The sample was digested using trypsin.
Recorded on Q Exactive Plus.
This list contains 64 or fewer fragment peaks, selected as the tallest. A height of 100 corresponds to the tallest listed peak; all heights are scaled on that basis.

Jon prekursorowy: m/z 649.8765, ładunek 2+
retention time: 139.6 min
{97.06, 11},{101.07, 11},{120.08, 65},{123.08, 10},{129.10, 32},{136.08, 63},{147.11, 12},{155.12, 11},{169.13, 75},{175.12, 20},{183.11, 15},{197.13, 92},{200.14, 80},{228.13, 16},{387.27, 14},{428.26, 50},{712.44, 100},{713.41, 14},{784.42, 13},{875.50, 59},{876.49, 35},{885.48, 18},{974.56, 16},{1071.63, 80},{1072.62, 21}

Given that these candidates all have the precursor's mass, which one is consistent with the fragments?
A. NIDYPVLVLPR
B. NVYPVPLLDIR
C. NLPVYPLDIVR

C - NLPVYPLDIVR.

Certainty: 99%
Fragment ions: 136.08 imm. Y, 169.13 internal PV-CO, 175.12 y(1), 197.13 internal PV, 200.14 a(2), 228.13 b(2), 387.27 y(3), 712.44 y(6), 875.50 y(7), 974.56 y(8), 1071.63 y(9)